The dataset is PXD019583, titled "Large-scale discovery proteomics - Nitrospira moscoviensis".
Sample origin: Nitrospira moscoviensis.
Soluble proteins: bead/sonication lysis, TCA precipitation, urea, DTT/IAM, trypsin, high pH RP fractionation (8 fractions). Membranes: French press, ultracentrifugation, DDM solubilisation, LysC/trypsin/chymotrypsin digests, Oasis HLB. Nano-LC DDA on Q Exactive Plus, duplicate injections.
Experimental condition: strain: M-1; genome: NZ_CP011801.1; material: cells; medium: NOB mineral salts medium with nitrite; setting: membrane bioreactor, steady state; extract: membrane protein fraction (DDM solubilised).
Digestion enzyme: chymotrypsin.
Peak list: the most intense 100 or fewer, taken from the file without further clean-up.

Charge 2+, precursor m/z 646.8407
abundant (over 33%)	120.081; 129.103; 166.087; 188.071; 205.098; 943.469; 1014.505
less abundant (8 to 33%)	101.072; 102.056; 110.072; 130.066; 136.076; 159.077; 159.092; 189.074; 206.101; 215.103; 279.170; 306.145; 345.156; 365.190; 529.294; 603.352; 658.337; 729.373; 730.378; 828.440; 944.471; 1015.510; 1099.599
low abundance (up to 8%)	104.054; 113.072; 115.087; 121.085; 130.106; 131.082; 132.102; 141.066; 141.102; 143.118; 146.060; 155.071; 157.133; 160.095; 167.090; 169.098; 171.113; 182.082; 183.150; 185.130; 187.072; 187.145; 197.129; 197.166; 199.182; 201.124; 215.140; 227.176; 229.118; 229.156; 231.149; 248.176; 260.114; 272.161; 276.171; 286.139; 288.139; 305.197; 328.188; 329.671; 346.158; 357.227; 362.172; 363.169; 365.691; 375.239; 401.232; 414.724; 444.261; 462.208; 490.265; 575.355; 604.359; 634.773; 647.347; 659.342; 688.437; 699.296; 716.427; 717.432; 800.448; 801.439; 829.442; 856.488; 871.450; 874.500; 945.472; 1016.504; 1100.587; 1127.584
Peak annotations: 101.072 [imm(Q)]; 102.056 [imm(E)]; 104.054 [imm(M)]; 120.081 [imm(F)]; 121.085 [imm(F) iso1]; 166.087 [y1]; 167.090 [y1 iso1]; 279.170 [y2]; 286.139 [int AVD]; 329.671 [b5^2]; 365.190 [b6^2]; 365.691 [b6^2 iso1]; 401.232 [b3]; 414.724 [b7^2]; 529.294 [b4]; 658.337 [b5]; 659.342 [b5 iso1]; 729.373 [b6]; 730.378 [b6 iso1]; 800.448 [a7]; 828.440 [b7]; 829.442 [b7 iso1]; 943.469 [b8]; 944.471 [b8 iso1]; 945.472 [b8 iso2]; 1014.505 [b9]; 1015.510 [b9 iso1]; 1016.504 [b9 iso2]; 1099.599 [a10]; 1127.584 [b10]
Likeliest peptide: RMLQEAVDALF
Posterior probability: 0.99
Modified residues: none
Monoisotopic mass: 1291.6595 Da
Bond coverage: 8 of 10
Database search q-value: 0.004
Observed mass: 1291.667 Da
Cleavage: one end was not made by the enzyme
Order not shown by the fragments: R1-L3